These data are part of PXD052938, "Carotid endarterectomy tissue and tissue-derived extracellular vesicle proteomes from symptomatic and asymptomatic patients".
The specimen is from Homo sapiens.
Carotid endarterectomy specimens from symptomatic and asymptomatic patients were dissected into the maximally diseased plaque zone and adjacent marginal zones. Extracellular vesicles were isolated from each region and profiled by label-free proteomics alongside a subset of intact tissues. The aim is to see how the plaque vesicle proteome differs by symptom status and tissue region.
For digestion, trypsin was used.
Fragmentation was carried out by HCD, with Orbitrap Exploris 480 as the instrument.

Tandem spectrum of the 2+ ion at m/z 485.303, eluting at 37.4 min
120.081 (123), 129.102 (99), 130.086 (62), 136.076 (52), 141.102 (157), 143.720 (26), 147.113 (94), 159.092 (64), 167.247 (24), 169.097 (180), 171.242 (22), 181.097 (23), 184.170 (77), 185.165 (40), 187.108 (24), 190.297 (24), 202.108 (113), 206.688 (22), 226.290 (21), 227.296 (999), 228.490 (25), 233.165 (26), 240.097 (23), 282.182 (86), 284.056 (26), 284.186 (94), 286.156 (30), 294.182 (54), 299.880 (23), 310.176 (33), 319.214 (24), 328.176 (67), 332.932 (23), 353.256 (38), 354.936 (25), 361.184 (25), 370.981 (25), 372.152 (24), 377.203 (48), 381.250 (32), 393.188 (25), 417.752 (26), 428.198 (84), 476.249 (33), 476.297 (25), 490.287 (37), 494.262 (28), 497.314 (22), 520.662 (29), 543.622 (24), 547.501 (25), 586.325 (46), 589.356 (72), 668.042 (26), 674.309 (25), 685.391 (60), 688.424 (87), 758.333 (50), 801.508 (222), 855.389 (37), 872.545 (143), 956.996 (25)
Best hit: PALVVLTEK (99%)
Chemical formula: C45H80N10O13; Calculated monoisotopic mass: 968.5906 Da; Explained intensity: 33%; Backbone bonds with an ion: 7 of 8; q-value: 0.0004; Protein match: Beta-1-syntrophin (SNTB1, Q13884); Location: 343-351; Protein's organism: Homo sapiens; Order taken from the database: T7-E8
Ions assigned: 147.11 [y1] | 377.20 [y3] | 490.29 [y4] | 589.36 [y5] | 688.42 [y6] | 801.51 [y7] | 872.55 [y8] | 169.10 [b2] | 282.18 [b3] | 381.25 [b4] | 129.10 [y1-H2O] | 130.09 [y1-NH3] | 141.10 [a2] | 353.26 [a4] | 476.30 [prec-H2O^2]